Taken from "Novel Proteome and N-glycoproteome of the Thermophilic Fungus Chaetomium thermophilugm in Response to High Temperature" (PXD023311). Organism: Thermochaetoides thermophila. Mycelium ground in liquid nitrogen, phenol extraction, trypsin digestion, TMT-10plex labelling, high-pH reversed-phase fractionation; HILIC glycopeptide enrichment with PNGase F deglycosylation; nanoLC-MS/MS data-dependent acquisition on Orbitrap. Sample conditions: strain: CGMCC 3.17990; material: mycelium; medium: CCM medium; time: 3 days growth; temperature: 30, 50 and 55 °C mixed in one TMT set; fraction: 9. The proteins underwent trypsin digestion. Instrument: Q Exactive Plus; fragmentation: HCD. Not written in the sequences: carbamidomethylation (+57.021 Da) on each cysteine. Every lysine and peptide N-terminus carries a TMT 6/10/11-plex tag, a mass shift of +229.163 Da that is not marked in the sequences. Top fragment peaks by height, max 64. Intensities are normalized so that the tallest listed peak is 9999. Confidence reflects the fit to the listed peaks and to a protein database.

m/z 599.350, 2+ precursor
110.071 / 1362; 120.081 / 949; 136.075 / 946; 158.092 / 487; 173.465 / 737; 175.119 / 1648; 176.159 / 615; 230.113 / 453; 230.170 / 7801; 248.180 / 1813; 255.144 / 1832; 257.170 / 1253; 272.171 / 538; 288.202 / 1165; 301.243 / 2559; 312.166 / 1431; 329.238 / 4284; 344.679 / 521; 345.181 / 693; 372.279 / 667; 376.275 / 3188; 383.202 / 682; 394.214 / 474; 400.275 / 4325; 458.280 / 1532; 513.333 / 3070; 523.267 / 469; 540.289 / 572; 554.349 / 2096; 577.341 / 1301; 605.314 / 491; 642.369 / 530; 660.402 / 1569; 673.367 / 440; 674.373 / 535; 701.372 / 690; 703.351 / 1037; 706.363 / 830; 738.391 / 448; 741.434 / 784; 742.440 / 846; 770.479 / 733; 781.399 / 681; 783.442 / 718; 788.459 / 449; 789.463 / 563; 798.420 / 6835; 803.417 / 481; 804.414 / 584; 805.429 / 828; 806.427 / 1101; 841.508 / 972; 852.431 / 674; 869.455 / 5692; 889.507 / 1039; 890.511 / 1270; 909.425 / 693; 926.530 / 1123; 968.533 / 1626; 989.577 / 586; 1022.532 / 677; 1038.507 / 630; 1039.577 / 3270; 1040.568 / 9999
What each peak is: y1 +R (175.119), y2 +P (272.171), y7 (701.372), y8 +P (798.420), y9 +A (869.455), b1 +V (329.238), b2 +A (400.275), b4 +PG (554.349), b8 (926.530), y1-17 (158.092), y2-17 (255.144), y3-17 (312.166), y4-17 (383.202), y8-17 (781.399), y9-17 (852.431), a1 (301.243), a2 (372.279), imm(F) (120.081), intact tag (230.170)
Ranked matches: {"VAPGPFAGPR": "confident, 99%"}
Modifications: only the fixed ones | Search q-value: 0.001 | Protein: MYND-type domain-containing protein (CTHT_0062990, G0SE98) | Position in protein: 95-104 | Species: Chaetomium thermophilum